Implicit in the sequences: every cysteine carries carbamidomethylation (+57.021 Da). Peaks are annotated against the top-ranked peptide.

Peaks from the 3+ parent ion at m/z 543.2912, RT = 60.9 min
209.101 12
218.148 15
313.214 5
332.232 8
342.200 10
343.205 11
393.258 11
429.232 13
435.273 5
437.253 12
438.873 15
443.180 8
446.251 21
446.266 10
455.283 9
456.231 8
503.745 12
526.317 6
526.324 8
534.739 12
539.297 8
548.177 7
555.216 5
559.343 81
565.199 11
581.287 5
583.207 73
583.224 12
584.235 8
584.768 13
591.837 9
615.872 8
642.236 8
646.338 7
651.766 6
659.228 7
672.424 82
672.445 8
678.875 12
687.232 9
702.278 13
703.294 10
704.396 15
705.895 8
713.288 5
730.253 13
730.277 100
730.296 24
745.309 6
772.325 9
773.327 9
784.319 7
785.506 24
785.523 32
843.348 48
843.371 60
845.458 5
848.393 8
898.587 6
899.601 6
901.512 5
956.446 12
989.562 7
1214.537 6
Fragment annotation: b2 = 209.101, y2 = 218.148, int LLD = 342.200, y7 2+ = 393.258, y4-NH3 = 429.232, y4 = 446.266, int LLLD = 455.283, a6 = 555.216, y5 = 559.343, b6-H2O = 565.199, b6 = 583.207, y6 = 672.424, a7 = 702.278, b7 = 730.277, y7 = 785.506, b8 = 843.371, y8 = 898.587, b9 = 956.446
Proposed peptide: AHGDSDFILLLDIAK
Posterior probability: 99%
Modified residues: none
Chemical formula: C74H118N18O23
Calculated monoisotopic mass: 1626.8617 Da
Precursor error: -6.1 ppm
Bonds covered: 8 of 14
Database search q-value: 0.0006
Protein: CheW-like domain-containing protein (NEF87_000979, A0ABY6HMF5)
Position in protein: 150-164
Taxon: Candidatus Lokiarchaeum

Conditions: The sample was obtained from Candidatus Lokiarchaeum ossiferum. Peptides were generated by digestion with trypsin. These spectra were measured on timsTOF HT.